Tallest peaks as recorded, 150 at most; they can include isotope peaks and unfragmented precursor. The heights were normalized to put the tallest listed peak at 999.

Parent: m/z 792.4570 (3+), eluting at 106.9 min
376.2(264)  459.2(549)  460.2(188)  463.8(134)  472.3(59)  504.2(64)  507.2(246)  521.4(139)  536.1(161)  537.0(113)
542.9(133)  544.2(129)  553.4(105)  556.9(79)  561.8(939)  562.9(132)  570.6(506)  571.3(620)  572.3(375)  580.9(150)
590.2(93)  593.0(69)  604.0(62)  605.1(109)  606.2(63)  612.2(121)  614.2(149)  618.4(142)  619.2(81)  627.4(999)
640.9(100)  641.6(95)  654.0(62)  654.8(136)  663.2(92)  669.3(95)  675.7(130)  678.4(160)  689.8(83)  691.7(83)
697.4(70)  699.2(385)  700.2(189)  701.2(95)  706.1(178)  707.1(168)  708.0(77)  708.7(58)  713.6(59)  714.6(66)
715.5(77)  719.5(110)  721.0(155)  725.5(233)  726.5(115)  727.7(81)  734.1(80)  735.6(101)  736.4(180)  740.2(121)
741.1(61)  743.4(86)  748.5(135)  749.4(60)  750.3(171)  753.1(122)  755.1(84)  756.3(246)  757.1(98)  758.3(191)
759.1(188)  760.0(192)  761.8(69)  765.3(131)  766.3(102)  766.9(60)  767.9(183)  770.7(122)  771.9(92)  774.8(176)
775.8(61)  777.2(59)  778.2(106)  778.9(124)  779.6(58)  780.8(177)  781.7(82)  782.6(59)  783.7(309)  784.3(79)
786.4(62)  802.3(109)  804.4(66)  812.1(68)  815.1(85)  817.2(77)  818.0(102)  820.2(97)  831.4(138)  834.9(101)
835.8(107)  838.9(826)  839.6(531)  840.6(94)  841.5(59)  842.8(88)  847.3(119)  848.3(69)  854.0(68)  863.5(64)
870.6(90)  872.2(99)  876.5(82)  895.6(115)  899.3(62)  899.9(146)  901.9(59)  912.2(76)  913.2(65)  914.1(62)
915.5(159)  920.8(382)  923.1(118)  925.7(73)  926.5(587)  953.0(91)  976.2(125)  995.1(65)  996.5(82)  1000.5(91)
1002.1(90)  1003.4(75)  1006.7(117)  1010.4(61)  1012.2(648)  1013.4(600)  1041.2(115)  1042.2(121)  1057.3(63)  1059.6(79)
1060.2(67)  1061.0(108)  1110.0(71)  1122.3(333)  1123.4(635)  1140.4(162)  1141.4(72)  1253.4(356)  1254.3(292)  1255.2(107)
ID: (tmt)-LGIVWQDVLPVNIYC(cam)K(tmt)
Reliability: firm
Modified residues: a TMT 6/10/11-plex tag on the N-terminus, carbamidomethylation on C15 and a TMT 6/10/11-plex tag on K16
Formula: C106[13C]8H181N23[15N]2O27S
Calculated mass: 2374.3489 Da
Precursor mass error: +0.1 ppm
Source protein: Centromere/kinetochore protein zw10 homolog (Zw10, O54692)
Location: 636-651
Species: Mus musculus
Precursor neutral mass: 2374.349 Da
Order taken from the database: L1-V4, W5-V8, P10-I13
Ion assignments:
376.2 y1
536.1 y2
699.2 y3
1122.3 y7
612.2 b4
571.3 b8²⁺
627.4 b9²⁺
838.9 b13²⁺
920.8 b14²⁺
1000.5 b15²⁺
561.8 b8-H2O²⁺ or y7²⁺
618.4 y8²⁺ or b9-H2O²⁺
725.5 y10²⁺ or b11²⁺
926.5 y5 or b6
700.2 y3 M+1

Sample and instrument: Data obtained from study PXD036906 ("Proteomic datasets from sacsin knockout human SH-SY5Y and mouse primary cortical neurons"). In terms of species, the sample is from Mus musculus. Protease used: trypsin. Fragmentation mode: CID. Low-resolution MS/MS; allow 0.5 m/z on fragment masses.